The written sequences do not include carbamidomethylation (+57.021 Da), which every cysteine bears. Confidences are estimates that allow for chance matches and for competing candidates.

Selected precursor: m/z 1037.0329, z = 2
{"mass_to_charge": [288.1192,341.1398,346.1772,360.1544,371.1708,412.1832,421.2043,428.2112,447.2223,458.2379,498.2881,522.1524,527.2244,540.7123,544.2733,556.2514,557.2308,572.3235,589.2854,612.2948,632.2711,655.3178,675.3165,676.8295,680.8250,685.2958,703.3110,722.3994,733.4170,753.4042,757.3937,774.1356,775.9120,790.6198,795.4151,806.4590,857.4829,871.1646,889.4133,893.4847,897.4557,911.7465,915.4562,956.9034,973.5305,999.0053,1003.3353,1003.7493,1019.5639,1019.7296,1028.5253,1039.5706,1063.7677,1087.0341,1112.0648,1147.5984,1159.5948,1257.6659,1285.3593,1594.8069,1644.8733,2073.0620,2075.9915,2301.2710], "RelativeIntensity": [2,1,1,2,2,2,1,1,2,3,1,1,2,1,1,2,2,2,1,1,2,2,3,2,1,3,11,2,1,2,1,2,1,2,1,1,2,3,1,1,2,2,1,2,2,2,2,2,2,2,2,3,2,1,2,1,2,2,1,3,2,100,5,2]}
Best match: ASEAACLIVSVDETIKNPR (0.75)
Observed mass: 2072.051 Da
Fragment assignments: 857.4829: y7; 1257.6659: y11; 893.4847: y16++; 288.1192: b3; 703.3110: b7; 915.4562: b9; 733.4170: y13-H2O++; 341.1398: b4-H2O; 412.1832: b5-H2O; 685.2958: b7-H2O; 897.4557: b9-H2O; 675.3165: a7; 1028.5253: precursor-NH3++; 2073.0620: precursor

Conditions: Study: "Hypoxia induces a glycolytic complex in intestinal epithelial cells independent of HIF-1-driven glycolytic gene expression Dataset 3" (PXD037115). Species: Homo sapiens. Conditions of this sample: strain: Caco-2; material: cells. Digestion protease: trypsin. Spectrometer: Q Exactive. Fragments with a clear isotope pattern were recalculated as singly charged ions.